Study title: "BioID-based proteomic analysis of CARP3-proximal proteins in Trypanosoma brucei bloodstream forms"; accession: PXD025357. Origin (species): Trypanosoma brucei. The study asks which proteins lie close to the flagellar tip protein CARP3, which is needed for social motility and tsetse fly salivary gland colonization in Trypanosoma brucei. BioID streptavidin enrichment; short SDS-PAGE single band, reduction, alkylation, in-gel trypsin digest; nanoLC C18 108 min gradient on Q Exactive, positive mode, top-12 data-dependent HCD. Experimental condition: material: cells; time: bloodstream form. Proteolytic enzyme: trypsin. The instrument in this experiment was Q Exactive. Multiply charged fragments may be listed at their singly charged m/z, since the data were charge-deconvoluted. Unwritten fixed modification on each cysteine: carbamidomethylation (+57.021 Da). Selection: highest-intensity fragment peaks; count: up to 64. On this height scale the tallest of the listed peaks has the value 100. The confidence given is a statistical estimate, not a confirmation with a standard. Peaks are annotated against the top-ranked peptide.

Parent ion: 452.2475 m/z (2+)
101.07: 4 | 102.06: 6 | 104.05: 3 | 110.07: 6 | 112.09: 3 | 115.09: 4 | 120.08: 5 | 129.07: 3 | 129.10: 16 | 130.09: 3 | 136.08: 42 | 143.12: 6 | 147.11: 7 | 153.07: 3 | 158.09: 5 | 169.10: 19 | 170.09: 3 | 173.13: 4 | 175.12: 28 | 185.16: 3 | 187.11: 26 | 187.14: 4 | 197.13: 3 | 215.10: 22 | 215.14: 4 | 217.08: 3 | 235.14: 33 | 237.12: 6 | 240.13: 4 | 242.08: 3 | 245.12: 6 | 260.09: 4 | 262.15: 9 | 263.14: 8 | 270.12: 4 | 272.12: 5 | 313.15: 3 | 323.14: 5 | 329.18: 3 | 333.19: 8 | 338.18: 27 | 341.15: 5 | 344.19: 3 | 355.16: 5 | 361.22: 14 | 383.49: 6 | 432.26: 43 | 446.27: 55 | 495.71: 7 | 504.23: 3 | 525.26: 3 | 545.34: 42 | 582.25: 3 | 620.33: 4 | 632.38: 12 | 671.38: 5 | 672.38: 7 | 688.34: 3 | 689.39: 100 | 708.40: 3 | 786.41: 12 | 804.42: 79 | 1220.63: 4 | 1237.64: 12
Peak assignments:
  175.12 y1 +R
  262.15 y2 +S
  361.22 y3 +V
  432.26 y4 +A
  545.34 y5 +L
  632.38 y6 +S
  689.39 y7 +G
  804.42 y8 +D
  215.10 b2 +VD
  272.12 b3 +G
  158.09 y1-NH3
  245.12 y2-NH3
  344.19 y3-NH3
  671.38 y7-H2O
  786.41 y8-H2O
  341.15 b4-H2O
  187.11 a2
  242.08 internal-DGS-H2O
  260.09 internal-DGS
  329.18 internal-GSLA
  112.09 Imm-R-NH3
Best match: VDGSLAVSR
ID confidence: 99%
Theoretical neutral mass: 902.4821 Da
Precursor error: -1.9 ppm
Protein's organism: Trypanosoma brucei
Order not fixed by the main ion series: none